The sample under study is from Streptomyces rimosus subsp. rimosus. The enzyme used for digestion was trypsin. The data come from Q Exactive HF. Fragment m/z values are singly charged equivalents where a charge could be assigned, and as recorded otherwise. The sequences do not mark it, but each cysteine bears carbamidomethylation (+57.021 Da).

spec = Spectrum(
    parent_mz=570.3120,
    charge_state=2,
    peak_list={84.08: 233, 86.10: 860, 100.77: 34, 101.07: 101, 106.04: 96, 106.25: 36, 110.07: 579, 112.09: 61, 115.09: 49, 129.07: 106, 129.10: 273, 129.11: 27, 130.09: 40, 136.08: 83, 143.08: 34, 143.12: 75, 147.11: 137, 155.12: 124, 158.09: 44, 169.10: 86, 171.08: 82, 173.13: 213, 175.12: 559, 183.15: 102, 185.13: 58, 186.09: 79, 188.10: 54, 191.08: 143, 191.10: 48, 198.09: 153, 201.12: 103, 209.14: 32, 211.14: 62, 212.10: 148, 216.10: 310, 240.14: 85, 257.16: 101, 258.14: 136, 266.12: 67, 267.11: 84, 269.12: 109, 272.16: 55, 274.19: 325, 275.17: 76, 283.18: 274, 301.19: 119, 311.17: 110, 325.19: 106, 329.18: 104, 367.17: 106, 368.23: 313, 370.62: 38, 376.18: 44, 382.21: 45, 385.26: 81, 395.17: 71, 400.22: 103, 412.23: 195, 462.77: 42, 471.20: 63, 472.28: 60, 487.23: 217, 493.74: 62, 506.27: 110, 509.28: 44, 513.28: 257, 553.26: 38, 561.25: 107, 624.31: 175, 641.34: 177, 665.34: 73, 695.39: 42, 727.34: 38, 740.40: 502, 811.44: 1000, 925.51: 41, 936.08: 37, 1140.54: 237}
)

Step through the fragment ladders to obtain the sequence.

The neutral mass is 1138.609 Da for the 2+ precursor at m/z 570.3120.

From the C-terminus, the y series, with water plus one proton (19.018) as its origin:
y1 147.11: +128.09 = K
y2 275.17: +128.06 = Q
y3 412.23: +137.06 = H
y4 513.28: +101.05 = T
y5 641.34: +128.06 = Q
y6 740.40: +99.06 = V
y7 811.44: +71.04 = A
From the last y ion to the whole peptide (MH+): 328.18 = a gap, left open

Reading the b ions from the N-terminus, with a proton (1.007) as the start:
b ion 129.07: +128.06 = a gap that fits Q, or A + G (order open)
b ion 216.10: +87.03 = S
b ion 329.18: +113.08 = L/I
b ion 400.22: +71.04 = A

The steps fix [128.06]SLAVQTHQK, where a mass stands for residues that they leave open. I and L are not distinguished.

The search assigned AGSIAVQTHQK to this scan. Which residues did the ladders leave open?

Gap 128.06 -> AG (128.059)
Peptide mass: 1138.609 Da (calculated).

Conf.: 0.99
Peak labels: 147.11 y1 +K, 275.17 y2 +Q, 412.23 y3 +H, 513.28 y4 +T, 641.34 y5 +Q, 740.40 y6 +V, 811.44 y7 +A, 462.77 y8++ +I, 129.07 b2 +AG, 216.10 b3 +S, 329.18 b4 +I, 400.22 b5 +A, 129.10 y1-H2O, 130.09 y1-NH3, 257.16 y2-H2O, 258.14 y2-NH3, 624.31 y5-NH3, 198.09 b3-H2O, 311.17 b4-H2O, 382.21 b5-H2O, 101.07 a2, 188.10 a3, 301.19 a4, 173.13 internal-SI-CO, 185.13 internal-IA, 201.12 internal-SI, 266.12 internal-HQ, 272.16 internal-SIA, 367.17 internal-QTH, 84.08 imm(K-NH3), 86.10 imm(L/I), 110.07 imm(H)